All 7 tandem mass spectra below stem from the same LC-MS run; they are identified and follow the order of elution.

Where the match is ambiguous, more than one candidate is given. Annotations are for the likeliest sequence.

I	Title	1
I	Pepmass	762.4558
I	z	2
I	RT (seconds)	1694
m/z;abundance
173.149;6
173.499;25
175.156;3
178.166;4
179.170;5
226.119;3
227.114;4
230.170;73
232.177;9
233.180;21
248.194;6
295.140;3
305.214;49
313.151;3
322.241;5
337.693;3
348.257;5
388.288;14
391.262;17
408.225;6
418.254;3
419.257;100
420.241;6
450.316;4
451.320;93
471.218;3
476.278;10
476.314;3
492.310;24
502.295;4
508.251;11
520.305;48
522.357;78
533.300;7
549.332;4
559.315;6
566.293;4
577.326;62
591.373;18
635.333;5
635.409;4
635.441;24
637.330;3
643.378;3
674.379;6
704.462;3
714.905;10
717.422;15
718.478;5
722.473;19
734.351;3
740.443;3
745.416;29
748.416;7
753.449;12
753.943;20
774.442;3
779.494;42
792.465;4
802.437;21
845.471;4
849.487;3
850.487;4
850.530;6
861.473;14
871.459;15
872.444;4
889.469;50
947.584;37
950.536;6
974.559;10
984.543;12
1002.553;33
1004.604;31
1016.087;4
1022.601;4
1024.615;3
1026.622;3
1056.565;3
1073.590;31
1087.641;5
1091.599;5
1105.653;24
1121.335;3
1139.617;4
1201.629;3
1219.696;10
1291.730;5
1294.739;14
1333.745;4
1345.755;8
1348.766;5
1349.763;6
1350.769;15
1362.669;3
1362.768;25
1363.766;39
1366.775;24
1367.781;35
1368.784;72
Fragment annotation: int(GPA) = 226.12 | whole tag = 305.21 | int(PAGS) = 313.15 | a1 = 391.26 | b1 = 419.26 | y1 = 451.32 | a2 = 492.31 | b2-18 = 502.30 | b2 = 520.31 | y2 = 522.36 | a3 = 549.33 | b3-18 = 559.32 | b3 = 577.33 | y3 = 635.44 | b4 = 674.38 | y4-18 = 704.46 | a5 = 717.42 | y4 = 722.47 | b5 = 745.42 | prec-18(2+) = 753.45 | prec-17(2+) = 753.94 | a6 = 774.44 | y5 = 779.49 | b6 = 802.44 | y6 = 850.53 | a7 = 861.47 | b7-18 = 871.46 | b7-17 = 872.44 | b7 = 889.47 | y7 = 947.58 | a8 = 974.56 | b8-18 = 984.54 | b8 = 1002.55 | y8 = 1004.60 | b9-17 = 1056.57 | b9 = 1073.59 | y9-18 = 1087.64 | y9 = 1105.65
Ranking:
1) [TMTpro]-NTGPAGSIAK[TMTpro] 0.99
Modified residues: a TMTpro tag on the N-terminus and a TMTpro tag on K10
Order not fixed by the main ion series: none

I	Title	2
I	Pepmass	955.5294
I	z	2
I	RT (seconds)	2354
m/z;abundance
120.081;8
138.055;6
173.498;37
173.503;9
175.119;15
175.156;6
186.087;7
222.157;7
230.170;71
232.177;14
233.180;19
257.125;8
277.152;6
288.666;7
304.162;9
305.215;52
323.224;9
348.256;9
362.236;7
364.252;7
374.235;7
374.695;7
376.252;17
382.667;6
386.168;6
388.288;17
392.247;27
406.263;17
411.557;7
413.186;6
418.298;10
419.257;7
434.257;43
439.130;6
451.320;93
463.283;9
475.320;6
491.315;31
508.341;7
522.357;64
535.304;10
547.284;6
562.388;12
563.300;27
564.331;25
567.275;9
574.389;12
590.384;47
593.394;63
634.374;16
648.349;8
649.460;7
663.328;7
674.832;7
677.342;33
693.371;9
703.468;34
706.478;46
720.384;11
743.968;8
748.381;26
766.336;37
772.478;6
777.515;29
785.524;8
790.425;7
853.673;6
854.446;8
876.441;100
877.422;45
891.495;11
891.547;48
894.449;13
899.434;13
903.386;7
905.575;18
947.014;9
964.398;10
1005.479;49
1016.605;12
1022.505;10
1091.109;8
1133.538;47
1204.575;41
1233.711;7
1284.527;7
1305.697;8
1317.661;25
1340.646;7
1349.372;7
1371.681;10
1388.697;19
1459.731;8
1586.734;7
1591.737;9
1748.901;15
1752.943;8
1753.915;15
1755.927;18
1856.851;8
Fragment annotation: int(NA) = 186.09 | int(QQ) = 257.13 | whole tag = 305.22 | int(EQQ) = 386.17 | a1 = 406.26 | b1 = 434.26 | y1 = 451.32 | y2 = 522.36 | a2 = 535.30 | b2 = 563.30 | y3 = 593.39 | b3 = 677.34 | y4 = 706.48 | a4 = 720.38 | b4 = 748.38 | y5 = 777.52 | b5 = 877.42 | y6 = 905.58 | prec-17(2+) = 947.01 | b6 = 1005.48 | y7-17 = 1016.61 | b7 = 1133.54 | b8 = 1204.58 | y9 = 1233.71 | b9 = 1317.66 | b10-17 = 1371.68 | b10 = 1388.70 | b11 = 1459.73
Ranking:
1) [TMTpro]-EENAEQQALAAK[TMTpro] 0.99
Modified residues: a TMTpro tag on the N-terminus and a TMTpro tag on K12
Order not fixed by the main ion series: none

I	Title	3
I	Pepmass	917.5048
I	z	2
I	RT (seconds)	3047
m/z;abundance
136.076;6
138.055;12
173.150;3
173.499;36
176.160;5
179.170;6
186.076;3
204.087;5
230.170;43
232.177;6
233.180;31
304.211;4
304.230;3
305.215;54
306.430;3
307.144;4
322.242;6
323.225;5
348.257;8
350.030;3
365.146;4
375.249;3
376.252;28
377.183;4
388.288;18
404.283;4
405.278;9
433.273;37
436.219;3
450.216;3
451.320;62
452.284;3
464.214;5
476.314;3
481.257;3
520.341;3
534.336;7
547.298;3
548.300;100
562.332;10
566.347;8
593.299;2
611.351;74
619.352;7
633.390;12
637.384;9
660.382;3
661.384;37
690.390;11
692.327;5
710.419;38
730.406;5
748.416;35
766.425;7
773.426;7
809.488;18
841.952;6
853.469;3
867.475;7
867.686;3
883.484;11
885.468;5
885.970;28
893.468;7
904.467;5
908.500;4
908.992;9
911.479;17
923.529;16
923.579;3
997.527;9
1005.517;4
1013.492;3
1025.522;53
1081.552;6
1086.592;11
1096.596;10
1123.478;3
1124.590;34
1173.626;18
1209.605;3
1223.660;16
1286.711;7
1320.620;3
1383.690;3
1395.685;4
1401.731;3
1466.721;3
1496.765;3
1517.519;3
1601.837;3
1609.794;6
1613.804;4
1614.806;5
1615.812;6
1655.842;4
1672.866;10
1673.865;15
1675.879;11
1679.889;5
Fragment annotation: Imm-Y = 136.08 | whole tag = 305.22 | int(SYN) = 365.15 | int(YNV) = 377.18 | a1 = 405.28 | b1 = 433.27 | y1 = 451.32 | int(SYNV) = 464.21 | b2 = 548.30 | y2 = 611.35 | a3 = 633.39 | b3 = 661.38 | y3 = 710.42 | b4-18 = 730.41 | b4 = 748.42 | y4 = 809.49 | a5 = 883.48 | b5-18 = 893.47 | prec-18(2+) = 908.50 | prec-17(2+) = 908.99 | b5 = 911.48 | y5 = 923.53 | a6 = 997.53 | b6 = 1025.52 | y6 = 1086.59 | a7 = 1096.60 | b7 = 1124.59 | y7 = 1173.63 | b8 = 1223.66 | y8 = 1286.71 | b9 = 1383.69 | y9 = 1401.73
Ranking:
1) [TMTpro]-QDISYNVVC[Carbamidomethyl]K[TMTpro] 0.99
Modified residues: a TMTpro tag on the N-terminus, carbamidomethylation on C9 and a TMTpro tag on K10
Order not fixed by the main ion series: none

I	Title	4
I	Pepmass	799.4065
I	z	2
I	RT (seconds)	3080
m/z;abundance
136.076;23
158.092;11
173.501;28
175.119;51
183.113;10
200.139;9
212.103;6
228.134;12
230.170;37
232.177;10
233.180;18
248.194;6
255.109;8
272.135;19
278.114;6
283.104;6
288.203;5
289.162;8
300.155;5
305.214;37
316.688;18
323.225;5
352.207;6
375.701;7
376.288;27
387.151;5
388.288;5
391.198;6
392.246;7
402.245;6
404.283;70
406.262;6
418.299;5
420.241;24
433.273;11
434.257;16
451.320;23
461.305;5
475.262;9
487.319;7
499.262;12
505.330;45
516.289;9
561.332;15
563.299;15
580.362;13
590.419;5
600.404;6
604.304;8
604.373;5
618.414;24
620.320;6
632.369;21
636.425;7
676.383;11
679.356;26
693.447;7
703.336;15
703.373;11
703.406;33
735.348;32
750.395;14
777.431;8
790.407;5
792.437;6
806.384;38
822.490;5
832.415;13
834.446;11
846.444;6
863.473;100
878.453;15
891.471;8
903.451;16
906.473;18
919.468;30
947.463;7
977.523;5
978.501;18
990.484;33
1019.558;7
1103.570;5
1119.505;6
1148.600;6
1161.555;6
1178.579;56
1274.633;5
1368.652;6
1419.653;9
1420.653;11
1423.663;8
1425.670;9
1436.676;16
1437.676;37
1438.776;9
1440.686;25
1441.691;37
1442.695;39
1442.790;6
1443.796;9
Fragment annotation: Imm-Y = 136.08 | y1-17 = 158.09 | y1 = 175.12 | y2-17 = 272.14 | y2 = 289.16 | int(DAL) = 300.16 | whole tag = 305.21 | int(AEDA) = 387.15 | int(LYN) = 391.20 | a1 = 392.25 | y3 = 402.25 | b1 = 420.24 | y4-17 = 499.26 | y4 = 516.29 | b3 = 620.32 | y5 = 679.36 | b4 = 735.35 | prec-18(2+) = 790.41 | y6 = 792.44 | b5 = 806.38 | y7-17 = 846.44 | y7 = 863.47 | a6 = 891.47 | b6 = 919.47 | y8 = 978.50 | y10-17 = 1161.56 | y10 = 1178.58
Ranking:
1) [TMTpro]-DAEDALYNLNR 0.99
Modified residues: a TMTpro tag on the N-terminus
Order not fixed by the main ion series: A2-E3
Likely co-fragmented peptide: [TMTpro]-EELTEIEK[TMTpro]/2 at m/z 799.96, with y1 = 451.32 | b2 = 563.30 | y2 = 580.36 | b3 = 676.38 | y3 = 693.45 | b4 = 777.43 | y4 = 822.49 | b5 = 906.47 | b6 = 1019.56 | b7 = 1148.60

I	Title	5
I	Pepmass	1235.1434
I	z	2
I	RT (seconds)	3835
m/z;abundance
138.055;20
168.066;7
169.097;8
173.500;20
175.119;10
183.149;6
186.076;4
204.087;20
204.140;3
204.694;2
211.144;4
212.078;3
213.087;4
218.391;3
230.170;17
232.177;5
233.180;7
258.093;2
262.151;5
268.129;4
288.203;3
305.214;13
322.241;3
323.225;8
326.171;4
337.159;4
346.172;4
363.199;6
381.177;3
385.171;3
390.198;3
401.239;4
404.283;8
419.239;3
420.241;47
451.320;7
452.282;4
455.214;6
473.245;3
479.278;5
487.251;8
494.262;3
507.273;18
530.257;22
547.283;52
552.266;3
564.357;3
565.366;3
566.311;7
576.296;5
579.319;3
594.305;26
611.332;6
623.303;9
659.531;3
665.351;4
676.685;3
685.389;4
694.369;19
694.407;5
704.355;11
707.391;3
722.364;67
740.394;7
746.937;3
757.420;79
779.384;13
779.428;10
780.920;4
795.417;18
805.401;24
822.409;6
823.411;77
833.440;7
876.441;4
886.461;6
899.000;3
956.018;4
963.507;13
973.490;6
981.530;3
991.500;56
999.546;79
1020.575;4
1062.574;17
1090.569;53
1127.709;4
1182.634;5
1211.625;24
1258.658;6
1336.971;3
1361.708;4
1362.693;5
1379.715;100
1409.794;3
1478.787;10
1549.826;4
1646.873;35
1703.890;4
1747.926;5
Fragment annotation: int(PA) = 169.10 | y1 = 175.12 | int(PI-28) = 183.15 | int(PI) = 211.14 | int(PD) = 213.09 | y2 = 262.15 | whole tag = 305.21 | int(PDL) = 326.17 | y3-17 = 346.17 | y3 = 363.20 | int(PAPD) = 381.18 | b1 = 420.24 | int(PDLE) = 455.21 | a2 = 479.28 | int(PAPDL) = 494.26 | b2 = 507.27 | y5-17 = 530.26 | y5 = 547.28 | int(PDLEP) = 552.27 | a3 = 566.31 | b3-18 = 576.30 | b3 = 594.31 | int(PAPDLE) = 623.30 | int(PDLEPI) = 665.35 | a4 = 694.37 | b4-18 = 704.36 | b4 = 722.36 | y7-17 = 740.39 | y7 = 757.42 | a5 = 795.42 | b5-18 = 805.40 | b5 = 823.41 | y8 = 886.46 | a7 = 963.51 | b7-18 = 973.49 | y9-18 = 981.53 | b7 = 991.50 | y9 = 999.55 | a8 = 1062.57 | b8 = 1090.57 | y11 = 1211.63 | b10 = 1258.66 | y13-18 = 1361.71 | y13-17 = 1362.69 | y13 = 1379.72 | y14 = 1478.79 | y15 = 1549.83 | y16 = 1646.87 | y17 = 1747.93
Ranking:
1) [TMTpro]-DSSQTPAVPAPDLEPIPSTSR 0.99
Modified residues: a TMTpro tag on the N-terminus
Order not fixed by the main ion series: P9-A10, P11-D12, P15-I16, P17-S18

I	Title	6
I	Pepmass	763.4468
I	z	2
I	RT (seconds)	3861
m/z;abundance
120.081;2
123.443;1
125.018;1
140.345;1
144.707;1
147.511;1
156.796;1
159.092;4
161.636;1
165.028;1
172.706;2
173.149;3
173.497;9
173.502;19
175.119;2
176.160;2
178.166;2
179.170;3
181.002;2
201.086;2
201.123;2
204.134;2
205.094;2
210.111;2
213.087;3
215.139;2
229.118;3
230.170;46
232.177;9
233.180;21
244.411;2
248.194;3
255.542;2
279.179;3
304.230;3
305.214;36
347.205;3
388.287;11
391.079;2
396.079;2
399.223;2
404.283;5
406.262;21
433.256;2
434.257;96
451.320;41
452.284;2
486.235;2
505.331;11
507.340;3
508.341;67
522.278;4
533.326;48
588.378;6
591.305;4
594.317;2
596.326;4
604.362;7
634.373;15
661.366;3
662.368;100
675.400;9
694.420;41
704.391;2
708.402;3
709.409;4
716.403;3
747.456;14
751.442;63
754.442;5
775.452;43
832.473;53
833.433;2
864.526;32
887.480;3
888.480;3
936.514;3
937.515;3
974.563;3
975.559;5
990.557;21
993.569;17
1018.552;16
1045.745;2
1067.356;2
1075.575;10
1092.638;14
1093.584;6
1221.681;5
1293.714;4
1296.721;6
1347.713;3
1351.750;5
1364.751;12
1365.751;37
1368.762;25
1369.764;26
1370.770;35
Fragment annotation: Imm-W = 159.09 | int(VE-28) = 201.12 | int(VE) = 229.12 | whole tag = 305.21 | int(VELG) = 399.22 | a1 = 406.26 | b1 = 434.26 | y1 = 451.32 | int(ELGW) = 486.24 | a2 = 505.33 | y2 = 508.34 | b2 = 533.33 | a3 = 634.37 | b3 = 662.37 | y3 = 694.42 | a4 = 747.46 | y4 = 751.44 | prec-18(2+) = 754.44 | b4 = 775.45 | b5 = 832.47 | y5 = 864.53 | y6-18 = 975.56 | a6 = 990.56 | y6 = 993.57 | b6 = 1018.55 | b7 = 1075.58 | y7 = 1092.64
Ranking:
1) [TMTpro]-EVELGWGK[TMTpro] 0.99
Modified residues: a TMTpro tag on the N-terminus and a TMTpro tag on K8
Order not fixed by the main ion series: none

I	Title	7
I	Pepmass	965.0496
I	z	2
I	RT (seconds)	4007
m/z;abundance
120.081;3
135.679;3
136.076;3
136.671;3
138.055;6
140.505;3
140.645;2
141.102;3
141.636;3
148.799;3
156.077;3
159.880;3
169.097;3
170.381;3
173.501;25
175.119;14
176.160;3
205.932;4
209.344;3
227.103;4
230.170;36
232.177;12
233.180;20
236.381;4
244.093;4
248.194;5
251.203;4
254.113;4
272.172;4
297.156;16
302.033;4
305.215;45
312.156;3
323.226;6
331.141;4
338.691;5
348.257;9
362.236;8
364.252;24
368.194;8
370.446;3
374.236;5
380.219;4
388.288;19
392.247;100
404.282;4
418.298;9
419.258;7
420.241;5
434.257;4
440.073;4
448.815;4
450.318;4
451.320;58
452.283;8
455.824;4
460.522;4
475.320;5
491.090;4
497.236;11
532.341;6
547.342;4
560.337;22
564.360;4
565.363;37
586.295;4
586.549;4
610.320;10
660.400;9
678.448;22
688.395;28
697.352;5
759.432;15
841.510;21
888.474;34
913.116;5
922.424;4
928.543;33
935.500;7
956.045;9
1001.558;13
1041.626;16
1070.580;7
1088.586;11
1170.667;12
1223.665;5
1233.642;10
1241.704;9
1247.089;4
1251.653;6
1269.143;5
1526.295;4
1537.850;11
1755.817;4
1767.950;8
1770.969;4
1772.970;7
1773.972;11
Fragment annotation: Imm-Y = 136.08 | int(PA-28) = 141.10 | int(PA) = 169.10 | int(PAQ) = 297.16 | whole tag = 305.22 | a1 = 364.25 | int(PAQA) = 368.19 | b1 = 392.25 | y1 = 451.32 | int(PAQAE) = 497.24 | a3 = 532.34 | b3 = 560.34 | y2 = 565.36 | int(PAQAEL) = 610.32 | a4 = 660.40 | y3 = 678.45 | b4 = 688.40 | b5 = 759.43 | y4 = 841.51 | b6 = 888.47 | y5 = 928.54 | prec-18(2+) = 956.05 | b7 = 1001.56 | y6 = 1041.63 | b8-18 = 1070.58 | b8 = 1088.59 | y7 = 1170.67 | a9 = 1223.67 | b9-18 = 1233.64 | y8 = 1241.70 | b9 = 1251.65 | y11 = 1537.85
Ranking:
1) [TMTpro]-SPAQAELSYLNK[TMTpro] 0.99
Modified residues: a TMTpro tag on the N-terminus and a TMTpro tag on K12
Order not fixed by the main ion series: P2-A3

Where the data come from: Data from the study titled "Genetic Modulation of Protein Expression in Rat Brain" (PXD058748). Taxonomy: Rattus norvegicus. Recorded for this sample: material: whole brain. Proteolysis: trypsin. Acquired on Orbitrap Fusion with HCD.